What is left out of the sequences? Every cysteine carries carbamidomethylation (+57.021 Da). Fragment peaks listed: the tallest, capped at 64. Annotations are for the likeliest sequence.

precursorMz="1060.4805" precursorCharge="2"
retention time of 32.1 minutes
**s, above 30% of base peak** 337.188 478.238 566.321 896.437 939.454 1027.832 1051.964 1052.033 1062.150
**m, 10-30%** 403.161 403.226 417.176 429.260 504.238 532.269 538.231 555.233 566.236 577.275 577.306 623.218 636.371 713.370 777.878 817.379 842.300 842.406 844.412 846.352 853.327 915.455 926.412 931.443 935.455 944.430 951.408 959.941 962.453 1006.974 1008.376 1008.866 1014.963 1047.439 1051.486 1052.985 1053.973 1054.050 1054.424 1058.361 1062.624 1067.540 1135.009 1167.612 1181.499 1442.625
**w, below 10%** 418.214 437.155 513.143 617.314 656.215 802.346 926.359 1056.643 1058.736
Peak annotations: {"403.161": "b_4", "403.226": "y_3", "532.269": "y_4", "538.231": "a_5", "566.236": "b_5", "777.878": "y_12++", "842.406": "y_6", "939.454": "y_7", "1051.486": "precursor-H2O++", "1051.964": "precursor-NH3++", "1067.540": "y_8", "1181.499": "b_10"}
Putative peptide: MAEAYCNNVKPYFEDIR
Probability: 90%
Formula: C93H138N24O29S2; Monoisotopic mass: 2118.9503 Da; Mass error: -1.8 ppm; Measured neutral mass: 2118.946 Da

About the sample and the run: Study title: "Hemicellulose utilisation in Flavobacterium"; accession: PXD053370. Sample: Flavobacterium sp. F52. Sample details: material: whole cells; medium: minimal A medium with glucose. The protease used was trypsin. Instrument = Orbitrap Fusion.